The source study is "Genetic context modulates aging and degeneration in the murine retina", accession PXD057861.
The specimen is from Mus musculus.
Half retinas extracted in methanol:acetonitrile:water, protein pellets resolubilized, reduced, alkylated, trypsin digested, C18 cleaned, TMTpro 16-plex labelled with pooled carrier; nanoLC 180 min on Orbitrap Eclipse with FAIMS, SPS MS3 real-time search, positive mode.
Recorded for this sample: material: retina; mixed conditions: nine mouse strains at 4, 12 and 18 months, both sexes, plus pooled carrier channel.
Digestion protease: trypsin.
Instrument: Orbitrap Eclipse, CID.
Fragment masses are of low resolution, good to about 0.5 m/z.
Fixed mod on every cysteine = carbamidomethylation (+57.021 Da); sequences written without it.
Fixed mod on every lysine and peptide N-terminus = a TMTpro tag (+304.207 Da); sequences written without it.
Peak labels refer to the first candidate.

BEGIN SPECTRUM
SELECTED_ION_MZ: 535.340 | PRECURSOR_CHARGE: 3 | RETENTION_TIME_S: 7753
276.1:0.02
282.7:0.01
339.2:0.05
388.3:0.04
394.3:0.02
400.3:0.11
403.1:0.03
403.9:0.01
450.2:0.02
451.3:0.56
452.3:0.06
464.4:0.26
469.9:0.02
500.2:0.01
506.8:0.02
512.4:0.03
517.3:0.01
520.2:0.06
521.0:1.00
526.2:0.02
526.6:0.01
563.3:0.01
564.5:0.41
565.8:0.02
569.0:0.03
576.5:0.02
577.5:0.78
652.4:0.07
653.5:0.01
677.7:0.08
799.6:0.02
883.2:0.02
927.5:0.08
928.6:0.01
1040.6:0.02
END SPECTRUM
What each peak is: 521.0 b6++; 577.5 b7++; 451.3 y1+; 564.5 y2+; 464.4 b5++; 400.3 b4++; 677.7 y3+; 927.5 b5+; 652.4 b3+; 452.3 y1+ 13C; 339.2 y3++; 799.6 b4+; 394.3 y4-H2O++; 1040.6 b6+; 928.6 b5+ 13C; 653.5 b3+ 13C
ID: SFLFQLLK (prob. 99%)
Mods: only the fixed ones
Chemical formula: C66[13C]14H128N12[15N]4O17
Backbone bonds with an ion: 5 of 7
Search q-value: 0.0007
Protein: Cyclin-dependent kinase 5 (Cdk5, P49615)
Measured neutral mass: 1602.998 Da